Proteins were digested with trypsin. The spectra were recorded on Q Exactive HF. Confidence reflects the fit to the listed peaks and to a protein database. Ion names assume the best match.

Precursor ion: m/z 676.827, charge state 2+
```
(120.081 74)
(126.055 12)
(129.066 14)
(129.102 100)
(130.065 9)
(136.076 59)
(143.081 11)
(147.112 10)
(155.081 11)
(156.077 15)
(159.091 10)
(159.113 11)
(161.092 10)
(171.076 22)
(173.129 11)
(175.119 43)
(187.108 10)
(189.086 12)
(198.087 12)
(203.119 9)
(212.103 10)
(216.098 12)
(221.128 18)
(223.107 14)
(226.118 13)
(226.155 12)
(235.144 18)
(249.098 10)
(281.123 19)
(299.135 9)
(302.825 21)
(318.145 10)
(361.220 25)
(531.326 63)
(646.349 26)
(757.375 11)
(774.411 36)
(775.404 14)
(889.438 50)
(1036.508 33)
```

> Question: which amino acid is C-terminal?
R, arginine.

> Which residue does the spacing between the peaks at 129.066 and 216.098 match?
Observed 87.032, residue mass 87.032, matched to serine (S).

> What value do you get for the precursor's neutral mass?
By the relation M = (m/z − 1.00728) × 2, M is 1351.639 Da.

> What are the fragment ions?
175.119 -> y1+ +R | 361.220 -> y3+ +SV | 531.326 -> y5+ +GI | 646.349 -> y6+ +D | 774.411 -> y7+ +Q | 889.438 -> y8+ +D | 1036.508 -> y9+ +F | 129.066 -> b2+ +GA | 216.098 -> b3+ +S | 198.087 -> b3-H2O+ | 299.135 -> b4-H2O+ | 159.113 -> int SV-CO | 161.092 -> int ST-CO | 171.076 -> int ST-H2O | 187.108 -> int SV | 189.086 -> int ST | 120.081 -> immonium F

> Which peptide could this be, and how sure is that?
GASTFDQDGISVR 0.99

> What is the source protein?
VWFA domain-containing protein (IFM46972_05207, A0A8H3NPG1, Aspergillus udagawae), residues 365 to 377; it is shared, with other genes numbering 7.